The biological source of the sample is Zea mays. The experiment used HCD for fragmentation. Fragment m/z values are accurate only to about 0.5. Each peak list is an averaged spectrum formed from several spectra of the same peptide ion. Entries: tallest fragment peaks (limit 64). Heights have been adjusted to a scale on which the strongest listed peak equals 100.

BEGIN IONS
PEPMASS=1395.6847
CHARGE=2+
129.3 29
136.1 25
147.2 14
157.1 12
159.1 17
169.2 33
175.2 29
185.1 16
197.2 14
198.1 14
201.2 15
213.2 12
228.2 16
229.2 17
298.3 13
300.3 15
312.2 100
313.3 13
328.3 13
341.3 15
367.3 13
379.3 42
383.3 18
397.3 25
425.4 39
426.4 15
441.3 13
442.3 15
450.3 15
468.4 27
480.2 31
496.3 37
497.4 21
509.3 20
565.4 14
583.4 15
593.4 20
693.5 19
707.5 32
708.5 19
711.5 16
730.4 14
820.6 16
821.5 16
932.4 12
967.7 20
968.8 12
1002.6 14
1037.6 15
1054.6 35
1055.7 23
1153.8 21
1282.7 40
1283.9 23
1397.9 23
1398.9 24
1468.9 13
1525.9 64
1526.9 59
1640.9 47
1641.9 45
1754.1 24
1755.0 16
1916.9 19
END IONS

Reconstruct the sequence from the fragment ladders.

The precursor sits at m/z 1395.6847 with charge 2+, so the neutral mass is 2789.355 Da.

y series, read from the C-terminus, beginning at water plus a proton (19.018):
y1 175.2: +156.2 = R
y3 379.3: +204.1 = tentatively C + T, or F + G, or G + M(+15.99), order unknown
y4 480.2: +100.9 = T
y5 593.4: +113.2 = L/I
y6 707.5: +114.1 = N
y7 820.6: +113.1 = L/I
y8 967.7: +147.1 = F
y9 1054.6: +86.9 = S
y10 1153.8: +99.2 = V
y11 1282.7: +128.9 = E
y12 1397.9: +115.2 = D
y13 1468.9: +71.0 = A
y14 1525.9: +57.0 = G
y15 1640.9: +115.0 = D
y16 1754.1: +113.2 = L/I
y17 1916.9: +162.8 = Y
Last y ion to whole peptide (MH+): 873.5 = residues left unassigned

The b ions, taken from the N-terminus, build up from a proton (1.007):
b2 197.2: +196.2 = tentatively P + V, order unknown
b3 312.2: +115.0 = D
b4 425.4: +113.2 = L/I
b5 496.3: +70.9 = A
b6 583.4: +87.1 = S
b7 711.5: +128.1 = K/Q
b9 1037.6: +326.1 = a gap consistent with Y + Y

Joining the ladders at b 711.5 and y 1916.9: 163.0 = Y

From these steps alone: [196.2]DLAS(K/Q)YYLDGADEVSFLNLT[204.1]R. I and L are not distinguished.

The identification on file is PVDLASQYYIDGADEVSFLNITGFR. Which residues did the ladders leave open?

- PV: calculated 196.121, observed 196.2
- GF: calculated 204.090, observed 204.1
Its calculated mass is 2789.355 Da, and the precursor gives 2789.355.

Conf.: confident, 99%
Labelled peaks: imm(Y) (136.1), a2 (169.2), y1 (175.2), b2 (197.2), b3 (312.2), y3 (379.3), a4 (397.3), b4 (425.4), b4 13C (426.4), a5 (468.4), y4 (480.2), b5 (496.3), b6-H2O (565.4), b6 (583.4), y5 (593.4), b7-H2O (693.5), y6 (707.5), y6 13C (708.5), b7 (711.5), y7 (820.6), y8 (967.7), y8 13C (968.8), b9 (1037.6), y9 (1054.6), y9 13C (1055.7), y10 (1153.8), y11 (1282.7), y11 13C (1283.9), y12 (1397.9), y12 13C (1398.9), y13 (1468.9), y14 (1525.9), y14 13C (1526.9), y15 (1640.9), y15 13C (1641.9), y16 (1754.1), y16 13C (1755.0), y17 (1916.9)